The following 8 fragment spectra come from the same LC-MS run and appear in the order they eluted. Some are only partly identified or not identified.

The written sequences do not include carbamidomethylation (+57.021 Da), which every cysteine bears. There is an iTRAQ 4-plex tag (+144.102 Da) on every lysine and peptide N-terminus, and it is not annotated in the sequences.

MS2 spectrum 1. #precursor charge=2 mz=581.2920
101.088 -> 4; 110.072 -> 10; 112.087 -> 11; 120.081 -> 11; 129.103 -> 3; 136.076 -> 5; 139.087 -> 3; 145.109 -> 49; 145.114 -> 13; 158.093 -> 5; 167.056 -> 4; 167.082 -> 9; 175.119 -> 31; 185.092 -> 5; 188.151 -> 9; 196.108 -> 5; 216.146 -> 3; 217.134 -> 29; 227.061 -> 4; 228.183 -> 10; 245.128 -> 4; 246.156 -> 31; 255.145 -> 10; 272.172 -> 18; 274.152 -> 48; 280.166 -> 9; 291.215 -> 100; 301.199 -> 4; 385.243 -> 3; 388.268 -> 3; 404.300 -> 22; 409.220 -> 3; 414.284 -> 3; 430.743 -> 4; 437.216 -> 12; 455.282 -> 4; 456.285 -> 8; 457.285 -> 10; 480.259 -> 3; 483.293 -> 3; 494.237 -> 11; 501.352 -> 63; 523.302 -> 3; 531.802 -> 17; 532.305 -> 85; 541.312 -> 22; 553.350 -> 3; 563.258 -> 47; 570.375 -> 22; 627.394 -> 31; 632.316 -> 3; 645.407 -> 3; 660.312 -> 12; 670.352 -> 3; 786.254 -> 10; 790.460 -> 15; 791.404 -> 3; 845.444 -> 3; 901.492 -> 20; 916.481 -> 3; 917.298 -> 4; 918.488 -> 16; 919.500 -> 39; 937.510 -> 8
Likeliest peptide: EYGS[Phospho]PLK, probability 99%
Elemental formula: C44[13C]6H81N10[15N]2O17P
Calculated monoisotopic mass: 1160.5722 Da
Protein match: Cyclin-dependent kinase 11B (Cdk11b, P24788)
Residues whose order the peaks leave open: none
Matched peaks:
291.22,y1
404.30,y2
501.35,y3
274.15,b1
437.22,b2
494.24,b3
570.38,y4-H3PO4
627.39,y5-H3PO4
790.46,y6-H3PO4
563.26,b4-H3PO4
660.31,b5-H3PO4
246.16,a1
409.22,a2
532.31,p-H3PO4++
136.08,imm(Y)
145.11,cleaved tag

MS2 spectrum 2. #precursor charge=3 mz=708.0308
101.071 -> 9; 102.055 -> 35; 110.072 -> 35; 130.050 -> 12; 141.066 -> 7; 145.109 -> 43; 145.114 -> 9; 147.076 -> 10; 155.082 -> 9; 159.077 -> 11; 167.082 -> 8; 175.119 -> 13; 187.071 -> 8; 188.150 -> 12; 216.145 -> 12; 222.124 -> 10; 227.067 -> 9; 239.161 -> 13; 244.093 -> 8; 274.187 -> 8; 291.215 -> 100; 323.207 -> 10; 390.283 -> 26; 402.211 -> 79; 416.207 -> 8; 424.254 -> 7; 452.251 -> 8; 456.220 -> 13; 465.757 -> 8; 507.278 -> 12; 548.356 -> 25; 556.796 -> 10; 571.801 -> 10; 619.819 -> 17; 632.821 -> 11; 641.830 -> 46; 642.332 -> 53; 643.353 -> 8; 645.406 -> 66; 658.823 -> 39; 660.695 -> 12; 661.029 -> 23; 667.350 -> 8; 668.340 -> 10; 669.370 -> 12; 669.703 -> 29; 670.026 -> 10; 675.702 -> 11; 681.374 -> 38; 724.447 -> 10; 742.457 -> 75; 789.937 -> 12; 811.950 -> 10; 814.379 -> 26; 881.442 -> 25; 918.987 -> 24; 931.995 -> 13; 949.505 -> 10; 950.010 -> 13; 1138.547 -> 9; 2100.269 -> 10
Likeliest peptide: AADSGERPLATS[Phospho]PPGTVK, probability 90% / AADSGERPLAT[Phospho]SPPGTVK, probability 10%
The fragments leave the site open.
Elemental formula: C82[13C]6H149N24[15N]2O32P
Calculated monoisotopic mass: 2121.0711 Da
Protein match: Protein Wiz (Wiz, O88286)
Residues whose order the peaks leave open: A2-D3, S4-R7, P8-A10, T11-S12, G15-T16
Matched peaks under the best match:
291.22,y1
390.28,y2
548.36,y4
645.41,y5
323.21,y5++
742.46,y6
216.15,b1
402.21,b3
416.21,b7++
556.80,b10++
274.19,y1-NH3
724.45,y6-H2O
811.95,y15-H3PO4++
814.38,b7-NH3
456.22,b8-NH3++
641.83,b12-H3PO4++
188.15,a1
141.07,int. GT-H2O
155.08,int. PG
159.08,int. GT
187.07,int. AD
452.25,int. PPGTV
102.06,imm(E)
145.11,cleaved tag
642.33,b12-H3PO4++ isotope

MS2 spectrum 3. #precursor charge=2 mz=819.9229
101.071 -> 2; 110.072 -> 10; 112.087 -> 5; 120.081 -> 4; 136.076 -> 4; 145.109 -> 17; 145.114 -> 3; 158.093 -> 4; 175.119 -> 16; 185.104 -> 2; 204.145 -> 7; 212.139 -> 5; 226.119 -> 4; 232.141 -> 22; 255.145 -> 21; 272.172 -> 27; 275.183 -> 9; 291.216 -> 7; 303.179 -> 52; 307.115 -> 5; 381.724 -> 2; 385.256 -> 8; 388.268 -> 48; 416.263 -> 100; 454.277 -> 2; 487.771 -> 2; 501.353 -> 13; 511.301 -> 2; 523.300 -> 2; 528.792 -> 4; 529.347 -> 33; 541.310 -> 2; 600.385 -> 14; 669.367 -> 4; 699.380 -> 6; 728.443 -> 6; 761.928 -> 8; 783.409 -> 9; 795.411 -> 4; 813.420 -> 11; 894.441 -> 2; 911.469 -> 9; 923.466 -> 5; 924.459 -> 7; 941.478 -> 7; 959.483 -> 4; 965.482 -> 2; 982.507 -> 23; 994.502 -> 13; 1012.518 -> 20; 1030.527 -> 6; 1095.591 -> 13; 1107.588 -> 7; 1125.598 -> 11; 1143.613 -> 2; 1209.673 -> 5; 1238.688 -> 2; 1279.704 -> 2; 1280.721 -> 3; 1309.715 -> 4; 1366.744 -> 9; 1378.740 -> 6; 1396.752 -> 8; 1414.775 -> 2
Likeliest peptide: SALLAQNGTSS[Phospho]LPR, probability 75% / SALLAQNGTS[Phospho]SLPR, probability 20%
The fragments leave the site open.
Protein match: Pleckstrin homology-like domain family B member 1 (Phldb1, Q6PDH0)
Matched peaks under the best match:
175.12,y1
272.17,y2
385.26,y3
232.14,b1
303.18,b2
416.26,b3
529.35,b4
600.39,b5
728.44,b6
158.09,y1-NH3
255.15,y2-NH3
454.28,y4-H3PO4
541.31,y5-H3PO4
699.38,y7-H3PO4
813.42,y8-H3PO4
941.48,y9-H3PO4
1012.52,y10-H3PO4
1125.60,y11-H3PO4
1238.69,y12-H3PO4
1309.72,y13-H3PO4
1366.74,b13-H3PO4
204.15,a1
275.18,a2
388.27,a3
501.35,a4
101.07,imm(Q)
112.09,imm(R-NH3)
145.11,cleaved tag

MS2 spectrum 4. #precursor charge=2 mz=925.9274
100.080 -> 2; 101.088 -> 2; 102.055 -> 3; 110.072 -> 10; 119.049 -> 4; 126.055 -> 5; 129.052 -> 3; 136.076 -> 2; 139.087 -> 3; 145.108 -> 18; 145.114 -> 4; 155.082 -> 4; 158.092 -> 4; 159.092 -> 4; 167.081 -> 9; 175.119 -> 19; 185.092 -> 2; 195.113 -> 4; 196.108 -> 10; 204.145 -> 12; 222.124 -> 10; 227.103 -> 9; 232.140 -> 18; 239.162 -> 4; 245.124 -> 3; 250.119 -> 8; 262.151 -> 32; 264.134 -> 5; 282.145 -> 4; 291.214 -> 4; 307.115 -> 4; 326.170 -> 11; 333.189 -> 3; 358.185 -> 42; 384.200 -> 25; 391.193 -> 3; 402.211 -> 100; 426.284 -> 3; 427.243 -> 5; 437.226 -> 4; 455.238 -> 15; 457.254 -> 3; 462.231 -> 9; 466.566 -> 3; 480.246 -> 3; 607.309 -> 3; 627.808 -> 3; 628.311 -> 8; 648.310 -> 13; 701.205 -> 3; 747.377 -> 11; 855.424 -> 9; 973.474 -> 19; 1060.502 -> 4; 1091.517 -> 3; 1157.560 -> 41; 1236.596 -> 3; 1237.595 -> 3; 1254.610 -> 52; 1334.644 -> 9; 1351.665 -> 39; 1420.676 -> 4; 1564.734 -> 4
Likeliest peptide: STS[Phospho]PPPSPEVWAESR, probability 99%
Elemental formula: C75[13C]3H120N20[15N]O29P
Calculated monoisotopic mass: 1849.8369 Da
Protein match: Dematin (Dmtn, Q9WV69)
Residues whose order the peaks leave open: P8-E9
Matched peaks:
175.12,y1
262.15,y2
391.19,y3
462.23,y4
648.31,y5
747.38,y6
973.47,y8
1060.50,y9
1157.56,y10
1254.61,y11
627.81,y11++
1351.67,y12
232.14,b1
333.19,b2
158.09,y1-NH3
245.12,y2-NH3
1236.60,y11-H2O
1237.60,y11-NH3
1334.64,y12-NH3
1420.68,y13-H3PO4
402.21,b3-H3PO4
204.15,a1
167.08,int. PS-H2O
185.09,int. PS
195.11,int. PP
227.10,int. PE
264.13,int. PPS-H2O
282.15,int. PPS
326.17,int. PEV
607.31,int. PPSPEV
102.06,imm(E)
159.09,imm(W)
145.11,cleaved tag

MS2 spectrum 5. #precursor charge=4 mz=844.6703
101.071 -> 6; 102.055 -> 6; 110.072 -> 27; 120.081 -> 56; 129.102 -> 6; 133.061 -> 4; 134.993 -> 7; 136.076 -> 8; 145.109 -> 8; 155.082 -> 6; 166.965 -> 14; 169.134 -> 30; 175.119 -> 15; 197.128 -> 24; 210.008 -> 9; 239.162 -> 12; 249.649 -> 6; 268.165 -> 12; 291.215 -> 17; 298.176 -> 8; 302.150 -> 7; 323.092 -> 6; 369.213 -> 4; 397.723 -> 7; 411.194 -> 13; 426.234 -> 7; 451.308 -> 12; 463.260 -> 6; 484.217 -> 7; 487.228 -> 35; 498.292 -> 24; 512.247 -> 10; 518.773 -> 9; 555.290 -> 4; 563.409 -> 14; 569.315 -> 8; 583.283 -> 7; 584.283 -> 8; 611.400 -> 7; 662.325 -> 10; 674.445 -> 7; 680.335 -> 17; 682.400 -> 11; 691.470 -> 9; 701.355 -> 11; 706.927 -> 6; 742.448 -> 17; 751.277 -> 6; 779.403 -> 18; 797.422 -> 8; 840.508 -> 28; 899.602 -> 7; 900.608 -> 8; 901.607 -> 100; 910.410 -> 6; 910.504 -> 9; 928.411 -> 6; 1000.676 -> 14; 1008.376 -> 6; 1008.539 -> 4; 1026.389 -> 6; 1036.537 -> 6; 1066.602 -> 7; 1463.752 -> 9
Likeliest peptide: RAGS[Phospho]PAGAGGQPGFAGVLHGPQDGVIDLTVGHR, probability 90%
Elemental formula: C140[13C]3H228N46[15N]O46P
Calculated monoisotopic mass: 3374.6755 Da
Protein match: Sine oculis-binding protein homolog (Sobp, Q0P5V2)
Residues whose order the peaks leave open: R1-G7, A8-H19, G20-D23, G24-V25, T29-H32
Matched peaks:
175.12,y1
569.32,y5
682.40,y6
797.42,y7
910.50,y8
1066.60,y10
1463.75,y14
411.19,b7++
498.29,b4-H3PO4
249.65,b4-H3PO4++
298.18,b5-H3PO4++
397.72,b8-H3PO4++
426.23,b9-H3PO4++
1036.54,b11-H3PO4
518.77,b11-H3PO4++
302.15,int. PGF
101.07,imm(Q)
110.07,imm(H)
120.08,imm(F)
145.11,cleaved tag

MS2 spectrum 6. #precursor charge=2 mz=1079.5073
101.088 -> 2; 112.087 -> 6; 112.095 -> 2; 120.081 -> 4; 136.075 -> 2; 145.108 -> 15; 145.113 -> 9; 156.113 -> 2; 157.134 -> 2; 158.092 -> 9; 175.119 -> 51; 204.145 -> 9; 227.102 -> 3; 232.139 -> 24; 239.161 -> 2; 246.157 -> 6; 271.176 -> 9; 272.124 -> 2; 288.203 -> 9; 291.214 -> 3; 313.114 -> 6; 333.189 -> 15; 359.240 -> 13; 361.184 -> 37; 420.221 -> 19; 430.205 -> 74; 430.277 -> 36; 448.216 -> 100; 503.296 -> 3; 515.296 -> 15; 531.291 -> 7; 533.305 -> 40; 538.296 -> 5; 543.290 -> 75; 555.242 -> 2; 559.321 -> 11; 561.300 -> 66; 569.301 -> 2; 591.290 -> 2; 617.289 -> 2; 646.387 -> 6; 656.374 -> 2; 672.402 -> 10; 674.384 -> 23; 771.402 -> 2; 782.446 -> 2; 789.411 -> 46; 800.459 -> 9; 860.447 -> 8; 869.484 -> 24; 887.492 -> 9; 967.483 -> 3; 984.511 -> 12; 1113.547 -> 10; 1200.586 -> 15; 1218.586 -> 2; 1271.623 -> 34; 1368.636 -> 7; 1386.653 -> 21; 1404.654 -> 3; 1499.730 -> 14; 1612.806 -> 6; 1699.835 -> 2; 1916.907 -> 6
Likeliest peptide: SESLIDASEDS[Phospho]QLEAAIR, probability 90% / SESLIDAS[Phospho]EDSQLEAAIR, probability 10%
The fragments leave the site open.
Elemental formula: C83[13C]3H145N23[15N]O38P
Calculated monoisotopic mass: 2156.9960 Da
Protein match: UBX domain-containing protein 7 (Ubxn7, Q6P5G6)
Residues whose order the peaks leave open: S8-S11
Matched peaks under the best match:
175.12,y1
288.20,y2
359.24,y3
430.28,y4
559.32,y5
672.40,y6
800.46,y7
232.14,b1
361.18,b2
448.22,b3
561.30,b4
674.38,b5
789.41,b6
860.45,b7
158.09,y1-NH3
271.18,y2-NH3
782.45,y7-H2O
869.48,y8-H3PO4
984.51,y9-H3PO4
1113.55,y10-H3PO4
1200.59,y11-H3PO4
1271.62,y12-H3PO4
1386.65,y13-H3PO4
1499.73,y14-H3PO4
1612.81,y15-H3PO4
1699.84,y16-H3PO4
430.21,b3-H2O
543.29,b4-H2O
656.37,b5-H2O
771.40,b6-H2O
204.15,a1
333.19,a2
420.22,a3
533.31,a4
646.39,a5
272.12,int. EAA
112.09,imm(R-NH3)
145.11,cleaved tag

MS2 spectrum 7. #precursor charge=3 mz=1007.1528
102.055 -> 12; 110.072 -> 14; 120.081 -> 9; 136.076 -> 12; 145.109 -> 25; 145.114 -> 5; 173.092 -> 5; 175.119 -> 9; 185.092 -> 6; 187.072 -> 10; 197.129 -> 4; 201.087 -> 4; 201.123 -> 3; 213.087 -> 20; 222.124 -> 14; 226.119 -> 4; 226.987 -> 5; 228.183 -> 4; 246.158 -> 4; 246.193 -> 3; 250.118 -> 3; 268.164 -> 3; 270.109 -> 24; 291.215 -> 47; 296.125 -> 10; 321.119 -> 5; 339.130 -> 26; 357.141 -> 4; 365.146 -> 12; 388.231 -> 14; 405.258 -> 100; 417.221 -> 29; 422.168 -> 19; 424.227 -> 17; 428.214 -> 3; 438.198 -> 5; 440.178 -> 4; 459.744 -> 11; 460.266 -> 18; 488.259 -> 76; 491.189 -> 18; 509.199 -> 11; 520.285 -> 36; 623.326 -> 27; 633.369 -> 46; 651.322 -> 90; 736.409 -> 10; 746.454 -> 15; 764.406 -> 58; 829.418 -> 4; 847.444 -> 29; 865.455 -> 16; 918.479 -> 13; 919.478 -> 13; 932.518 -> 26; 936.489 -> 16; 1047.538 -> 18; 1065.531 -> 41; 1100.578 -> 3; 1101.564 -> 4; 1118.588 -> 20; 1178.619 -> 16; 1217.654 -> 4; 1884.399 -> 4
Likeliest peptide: TGNAYLTAELST[Phospho]PDGSVADGEILDNK, probability 65% / TGNAYLTAELS[Phospho]TPDGSVADGEILDNK, probability 20% / TGNAYLTAELSTPDGS[Phospho]VADGEILDNK, probability 10%
The fragments leave the site open.
Matched peaks under the best match:
291.22,y1
405.26,y2
520.29,y3
633.37,y4
746.45,y5
932.52,y7
1047.54,y8
1118.59,y9
1217.65,y10
246.16,b1
417.22,b3
488.26,b4
651.32,b5
764.41,b6
865.46,b7
936.49,b8
1065.53,b9
1178.62,b10
388.23,y2-NH3
1100.58,y9-H2O
1101.56,y9-NH3
847.44,b7-H2O
918.48,b8-H2O
460.27,a4
623.33,a5
736.41,a6
173.09,int. TA
185.09,int. PD-CO
187.07,int. AD
201.09,int. AE
201.12,int. LS
213.09,int. PD
270.11,int. PDG
357.14,int. PDGS
102.06,imm(E)
136.08,imm(Y)
145.11,cleaved tag
919.48,b8-H2O isotope

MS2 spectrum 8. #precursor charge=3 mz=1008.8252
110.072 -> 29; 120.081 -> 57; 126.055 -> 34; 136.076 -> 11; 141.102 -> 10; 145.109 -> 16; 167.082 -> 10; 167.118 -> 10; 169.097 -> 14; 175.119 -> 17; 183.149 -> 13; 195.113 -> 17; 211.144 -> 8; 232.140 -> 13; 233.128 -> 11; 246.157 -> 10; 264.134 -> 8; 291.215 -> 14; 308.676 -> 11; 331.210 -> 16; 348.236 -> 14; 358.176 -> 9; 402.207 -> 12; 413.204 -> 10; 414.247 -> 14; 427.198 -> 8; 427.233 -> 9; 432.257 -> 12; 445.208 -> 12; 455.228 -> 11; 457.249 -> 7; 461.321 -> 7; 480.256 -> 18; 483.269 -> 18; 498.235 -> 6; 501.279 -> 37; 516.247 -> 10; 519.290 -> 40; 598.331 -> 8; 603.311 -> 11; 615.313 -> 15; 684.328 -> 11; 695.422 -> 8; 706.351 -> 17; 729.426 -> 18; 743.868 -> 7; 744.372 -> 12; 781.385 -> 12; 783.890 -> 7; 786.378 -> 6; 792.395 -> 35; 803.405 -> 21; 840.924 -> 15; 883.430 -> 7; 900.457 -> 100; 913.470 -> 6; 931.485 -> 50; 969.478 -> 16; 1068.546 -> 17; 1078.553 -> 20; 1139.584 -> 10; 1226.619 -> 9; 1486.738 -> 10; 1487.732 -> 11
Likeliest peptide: SVTSPISDFPAPPPYSAVS[Phospho]PPPEAFSR, probability 99%
Elemental formula: C133[13C]3H203N31[15N]O44P
Calculated monoisotopic mass: 3023.4440 Da
Protein match: Synaptopodin-2 (Synpo2, Q91YE8)
Residues whose order the peaks leave open: P5-I6, S7-D8, P10-S19, P22-E23, A24-S26
Matched peaks:
175.12,y1
480.26,y4
706.35,y6
803.41,y7
402.21,y7++
900.46,y8
232.14,b1
331.21,b2
432.26,b3
519.29,b4
729.43,b6
931.49,b8
1078.55,b9
786.38,y7-NH3
883.43,y8-NH3
969.48,y9-H3PO4
1068.55,y10-H3PO4
1139.58,y11-H3PO4
1226.62,y12-H3PO4
1486.74,y14-H3PO4
743.87,y14-H3PO4++
792.40,y15-H3PO4++
840.92,y16-H3PO4++
414.25,b3-H2O
501.28,b4-H2O
598.33,b5-H2O
913.47,b8-H2O
141.10,int. PA-CO
167.12,int. PP-CO
169.10,int. PA
183.15,int. PI-CO
195.11,int. PP
211.14,int. PI
358.18,int. PPY
413.20,int. PISD
445.21,int. PPYS
455.23,int. PPPY
516.25,int. PPYSA
615.31,int. PPYSAV
120.08,imm(F)
136.08,imm(Y)
145.11,cleaved tag
744.37,y14-H3PO4++ isotope
1487.73,y14-H3PO4 isotope

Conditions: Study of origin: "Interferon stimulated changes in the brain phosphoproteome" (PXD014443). The sample comes from Mus musculus. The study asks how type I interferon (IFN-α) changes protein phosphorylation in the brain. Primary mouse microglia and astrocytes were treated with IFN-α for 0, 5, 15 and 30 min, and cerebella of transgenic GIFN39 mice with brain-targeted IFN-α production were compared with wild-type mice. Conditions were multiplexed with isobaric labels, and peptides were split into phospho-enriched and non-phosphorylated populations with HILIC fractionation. Sample details: material: primary astrocytes; extract: singly phosphorylated peptides; fraction: 2. Enzyme used for proteolysis: trypsin. Mass spectrometer used: Q Exactive.